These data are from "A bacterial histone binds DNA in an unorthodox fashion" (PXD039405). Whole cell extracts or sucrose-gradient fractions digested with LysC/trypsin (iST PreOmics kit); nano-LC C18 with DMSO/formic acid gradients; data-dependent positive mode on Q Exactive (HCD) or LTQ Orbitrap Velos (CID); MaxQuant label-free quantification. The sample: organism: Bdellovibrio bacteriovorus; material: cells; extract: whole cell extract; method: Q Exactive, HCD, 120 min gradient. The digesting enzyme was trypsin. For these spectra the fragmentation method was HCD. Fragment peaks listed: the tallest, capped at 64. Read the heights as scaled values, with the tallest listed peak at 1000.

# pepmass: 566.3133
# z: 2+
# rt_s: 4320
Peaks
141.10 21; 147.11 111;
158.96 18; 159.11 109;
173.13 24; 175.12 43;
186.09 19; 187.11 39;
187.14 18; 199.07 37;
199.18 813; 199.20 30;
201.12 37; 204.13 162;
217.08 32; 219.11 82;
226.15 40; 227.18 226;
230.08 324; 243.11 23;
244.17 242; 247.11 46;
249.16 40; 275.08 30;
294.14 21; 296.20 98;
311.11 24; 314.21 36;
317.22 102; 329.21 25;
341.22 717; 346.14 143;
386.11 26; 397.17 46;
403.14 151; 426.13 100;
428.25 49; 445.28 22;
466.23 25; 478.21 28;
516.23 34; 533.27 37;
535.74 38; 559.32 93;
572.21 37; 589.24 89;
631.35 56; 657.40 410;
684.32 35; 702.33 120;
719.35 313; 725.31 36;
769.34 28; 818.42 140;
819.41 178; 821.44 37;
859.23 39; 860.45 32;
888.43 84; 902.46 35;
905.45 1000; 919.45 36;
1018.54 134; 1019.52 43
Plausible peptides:
#1 IISVC(+57.02)NQLGK - 99%
Elemental formula: C48H86N14O15S
Theoretical neutral mass: 1130.6118 Da
Intensity explained: 53%
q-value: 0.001
Protein match: Pyruvate kinase (pykA, Q6MLB5)
Residues the ladder does not order: none
Matched peaks:
147.11: y1
173.13: internal IS-CO
187.11: y2-NH3
199.18: a2
201.12: internal IS
204.13: y2
227.18: b2
243.11: internal NQ
275.08: internal C(+57.02)N
296.20: b3-H2O
314.21: b3
317.22: y3
403.14: internal C(+57.02)NQ
428.25: y4-NH3
445.28: y4
516.23: internal C(+57.02)NQL
559.32: y5
702.33: y6-NH3
719.35: y6
818.42: y7
888.43: y8-NH3
905.45: y8
1018.54: y9